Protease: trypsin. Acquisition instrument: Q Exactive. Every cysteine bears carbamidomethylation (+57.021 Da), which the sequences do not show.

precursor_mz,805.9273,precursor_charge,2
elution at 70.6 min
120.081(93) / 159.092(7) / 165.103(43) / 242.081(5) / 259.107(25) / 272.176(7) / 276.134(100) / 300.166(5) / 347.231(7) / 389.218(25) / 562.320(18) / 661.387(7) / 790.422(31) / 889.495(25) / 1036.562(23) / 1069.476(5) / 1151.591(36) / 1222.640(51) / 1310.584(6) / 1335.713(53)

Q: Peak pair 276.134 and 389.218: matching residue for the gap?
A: The two peaks differ by 113.084; this matches leucine or isoleucine (L/I), residue mass 113.084.

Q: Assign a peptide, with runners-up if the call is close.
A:
1. FQLADFVEVSGASLK	near certain

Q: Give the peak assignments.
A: y_3 347.23, y_6 562.32, y_7 661.39, y_8 790.42, y_9 889.50, y_10 1036.56, y_11 1151.59, y_12 1222.64, y_13 1335.71, b_2 276.13, b_3 389.22, b_2-NH3 259.11, F immonium 120.08